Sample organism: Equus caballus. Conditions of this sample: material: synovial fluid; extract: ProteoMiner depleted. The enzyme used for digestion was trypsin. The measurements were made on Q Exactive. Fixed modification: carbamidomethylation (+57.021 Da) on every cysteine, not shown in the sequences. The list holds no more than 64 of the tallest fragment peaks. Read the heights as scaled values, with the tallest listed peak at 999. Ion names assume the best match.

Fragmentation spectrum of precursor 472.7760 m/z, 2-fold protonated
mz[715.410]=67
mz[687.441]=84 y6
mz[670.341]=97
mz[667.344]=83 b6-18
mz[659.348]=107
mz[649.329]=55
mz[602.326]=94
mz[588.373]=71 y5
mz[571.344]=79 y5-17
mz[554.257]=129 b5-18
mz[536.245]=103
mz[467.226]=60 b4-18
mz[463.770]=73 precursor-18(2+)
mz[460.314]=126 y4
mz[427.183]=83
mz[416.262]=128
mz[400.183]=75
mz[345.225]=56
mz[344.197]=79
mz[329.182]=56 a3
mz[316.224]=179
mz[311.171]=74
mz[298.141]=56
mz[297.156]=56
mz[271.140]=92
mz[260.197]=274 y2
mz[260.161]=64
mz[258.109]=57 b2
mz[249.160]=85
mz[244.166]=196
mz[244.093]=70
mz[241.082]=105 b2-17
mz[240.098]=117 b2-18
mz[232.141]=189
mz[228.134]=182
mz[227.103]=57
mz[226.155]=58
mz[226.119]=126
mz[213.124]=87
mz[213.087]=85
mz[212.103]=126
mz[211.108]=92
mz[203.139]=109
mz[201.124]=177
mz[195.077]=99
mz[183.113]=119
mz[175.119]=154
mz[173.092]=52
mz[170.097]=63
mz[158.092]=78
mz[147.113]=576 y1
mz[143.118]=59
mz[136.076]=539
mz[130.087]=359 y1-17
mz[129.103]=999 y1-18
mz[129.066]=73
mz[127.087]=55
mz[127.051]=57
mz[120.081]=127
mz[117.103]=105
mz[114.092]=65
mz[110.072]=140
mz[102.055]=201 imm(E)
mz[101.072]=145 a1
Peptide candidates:
1. QEVQSLIK	0.99
PTMs: none
Molecular formula: C41H73N11O14
Calculated monoisotopic mass: 943.5338 Da
Precursor error: +3.8 ppm
Share of listed intensity explained: 42%
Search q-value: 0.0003
Source protein: Dihydropyrimidinase like 3 (DPYSL3, A0A9L0SCI0)
Position in protein: 264-271
Organism: Equus caballus
Order taken from the database: Q1-E2, S5-L6